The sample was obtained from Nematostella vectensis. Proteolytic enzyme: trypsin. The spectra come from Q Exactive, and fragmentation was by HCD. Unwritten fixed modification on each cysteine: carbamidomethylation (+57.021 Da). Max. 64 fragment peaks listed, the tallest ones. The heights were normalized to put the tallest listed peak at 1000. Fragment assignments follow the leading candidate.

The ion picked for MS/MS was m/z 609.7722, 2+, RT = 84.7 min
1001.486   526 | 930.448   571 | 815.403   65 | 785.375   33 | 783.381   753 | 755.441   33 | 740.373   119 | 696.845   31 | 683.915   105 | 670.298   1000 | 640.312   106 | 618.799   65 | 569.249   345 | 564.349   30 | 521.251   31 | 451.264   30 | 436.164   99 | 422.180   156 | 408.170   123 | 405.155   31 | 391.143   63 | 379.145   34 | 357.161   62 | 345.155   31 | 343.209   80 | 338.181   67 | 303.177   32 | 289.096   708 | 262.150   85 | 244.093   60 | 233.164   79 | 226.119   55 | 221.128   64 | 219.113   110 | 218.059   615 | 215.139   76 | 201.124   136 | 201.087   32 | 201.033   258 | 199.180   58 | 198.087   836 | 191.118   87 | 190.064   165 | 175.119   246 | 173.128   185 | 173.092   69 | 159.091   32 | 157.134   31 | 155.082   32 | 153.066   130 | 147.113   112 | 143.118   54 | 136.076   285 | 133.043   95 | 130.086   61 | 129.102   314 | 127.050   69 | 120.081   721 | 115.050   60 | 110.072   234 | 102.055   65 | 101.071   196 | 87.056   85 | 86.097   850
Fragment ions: 175.119 y1 +R, 262.150 y2 +S, 422.180 y3 +C, 569.249 y4 +F, 670.298 y5 +T, 783.381 y6 +L, 930.448 y7 +F, 1001.486 y8 +A, 218.059 b2 +GC, 289.096 b3 +A, 436.164 b4 +F, 405.155 y3-NH3, 190.064 a2, 408.170 a4, 191.118 AF-CO internal, 215.139 LT internal, 219.113 AF internal, 379.145 CAF internal, 86.097 immonium L/I, 120.081 immonium F, 133.043 immonium C(cam)
Assignment: GCAFLTFCSR - confident
Mods: only the fixed ones
Intensity explained: 62%
Cleavages seen: 8 of 9
Protein: RRM domain-containing protein (NEMVEDRAFT_v1g140278, A7T0E1)
Protein's organism: Nematostella vectensis